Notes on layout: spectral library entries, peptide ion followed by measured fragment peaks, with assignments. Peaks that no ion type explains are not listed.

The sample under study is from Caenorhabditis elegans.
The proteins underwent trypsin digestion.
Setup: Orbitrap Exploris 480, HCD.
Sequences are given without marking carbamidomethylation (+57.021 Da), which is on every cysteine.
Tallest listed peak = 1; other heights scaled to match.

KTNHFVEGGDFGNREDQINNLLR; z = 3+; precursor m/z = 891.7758
175.118  0.173 "y1"
252.109  0.087 "int(NH)"
464.229  0.080 "b4-NH3"
481.249  0.237 "b4"
628.313  0.177 "b5"
727.391  0.117 "b6"
777.378  0.096 "y20+++"
794.909  0.781 "y13++"
815.392  0.200 "y21+++"
843.405  0.127 "y14-H2O++"
849.080  0.179 "y22+++"
856.421  0.105 "b7"
870.511  0.244 "y7"
885.771  0.286 "precursor-H2O+++"
886.101  1.000 "precursor-NH3+++"
902.403  0.159 "b16++"
909.443  0.378 "y16++"
964.968  0.053 "y17-H2O++"
973.965  0.320 "y17++"
1023.505  0.554 "y18++"
1085.494  0.274 "b10"
1097.042  0.488 "y19++"
1114.589  0.045 "y9"
1137.022  0.083 "b20++"
1165.566  0.211 "y20++"
1222.584  0.121 "y21++"
1273.100  0.087 "y22++"
Assignment confidence: very strong, 99%